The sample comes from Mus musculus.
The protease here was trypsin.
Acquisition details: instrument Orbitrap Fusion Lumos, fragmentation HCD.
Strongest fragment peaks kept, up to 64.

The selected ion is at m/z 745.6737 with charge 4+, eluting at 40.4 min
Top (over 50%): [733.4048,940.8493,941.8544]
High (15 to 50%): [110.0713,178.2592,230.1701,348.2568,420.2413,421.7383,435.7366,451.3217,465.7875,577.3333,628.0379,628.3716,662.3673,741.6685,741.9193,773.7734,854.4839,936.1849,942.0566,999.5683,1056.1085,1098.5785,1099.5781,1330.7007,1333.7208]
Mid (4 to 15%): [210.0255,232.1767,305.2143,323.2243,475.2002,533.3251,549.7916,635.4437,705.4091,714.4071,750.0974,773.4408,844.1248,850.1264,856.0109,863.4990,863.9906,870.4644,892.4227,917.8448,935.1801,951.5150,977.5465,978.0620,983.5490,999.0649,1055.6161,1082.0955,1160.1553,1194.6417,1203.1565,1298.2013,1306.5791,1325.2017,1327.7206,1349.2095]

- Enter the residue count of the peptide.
  The peptide has 18 residues.

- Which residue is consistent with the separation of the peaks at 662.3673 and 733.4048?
  The separation is 71.0375, consistent with alanine (A) at residue mass 71.0371.

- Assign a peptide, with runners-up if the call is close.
  (tmtpro)-DLEAHIDTANK(tmtpro)NREEAIK(tmtpro)
Conf.: firm, 99%
Not ruled out: none in contention

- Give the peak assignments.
  y1 at 451.3217, y3 at 635.4437, y11 3+ at 628.0379, y12 2+ at 999.0649, y13 2+ at 1055.6161, y15 3+ at 773.4408, b1 at 420.2413, b2 at 533.3251, b3 at 662.3673, b4 at 733.4048, b5 at 870.4644, b5 2+ at 435.7366, b6 at 983.5490, b7 at 1098.5785, b7 2+ at 549.7916, a4 at 705.4091, immonium H at 110.0713, tag ion at 305.2143, y11 3+ isotope at 628.3716, y15 3+ isotope at 773.7734, y12 2+ isotope at 999.5683, y13 2+ isotope at 1056.1085, b7 isotope at 1099.5781